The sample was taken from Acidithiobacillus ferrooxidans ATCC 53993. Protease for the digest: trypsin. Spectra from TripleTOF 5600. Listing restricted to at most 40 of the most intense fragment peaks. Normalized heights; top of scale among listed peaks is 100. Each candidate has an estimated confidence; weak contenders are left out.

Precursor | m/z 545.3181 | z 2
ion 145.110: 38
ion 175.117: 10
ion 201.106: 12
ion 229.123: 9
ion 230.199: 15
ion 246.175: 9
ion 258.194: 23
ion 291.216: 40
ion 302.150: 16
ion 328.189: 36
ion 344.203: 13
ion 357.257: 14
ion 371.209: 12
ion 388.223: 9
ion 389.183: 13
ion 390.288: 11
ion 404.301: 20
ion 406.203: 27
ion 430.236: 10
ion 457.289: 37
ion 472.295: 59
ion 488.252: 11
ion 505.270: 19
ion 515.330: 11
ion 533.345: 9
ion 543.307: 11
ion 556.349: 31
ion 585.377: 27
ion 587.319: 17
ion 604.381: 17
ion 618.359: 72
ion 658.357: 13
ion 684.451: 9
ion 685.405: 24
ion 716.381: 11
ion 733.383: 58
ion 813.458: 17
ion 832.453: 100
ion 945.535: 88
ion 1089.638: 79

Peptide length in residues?
It contains 9 residues.

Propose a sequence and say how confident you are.
[iTRAQ4plex]-IVDLVSSGR
Posterior probability: 0.99

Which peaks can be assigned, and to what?
y1+: 175.12
y4+: 406.20
y5+: 505.27
y6+: 618.36
y7+: 733.38
y8+: 832.45
b1+: 258.19
b2+: 357.26
b3+: 472.30
b4+: 585.38
b5+: 684.45
y3-NH3+: 302.15
y4-NH3+: 389.18
y5-NH3+: 488.25
a1+: 230.20
precursor+: 1089.64
internal-VDL: 328.19
whole tag: 145.11

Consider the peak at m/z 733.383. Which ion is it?
The peak at m/z 733.383 is y7+: the last 7 residues (DLVSSGR), charge 1+.

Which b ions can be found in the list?
b1, b2, b3, b4 and b5.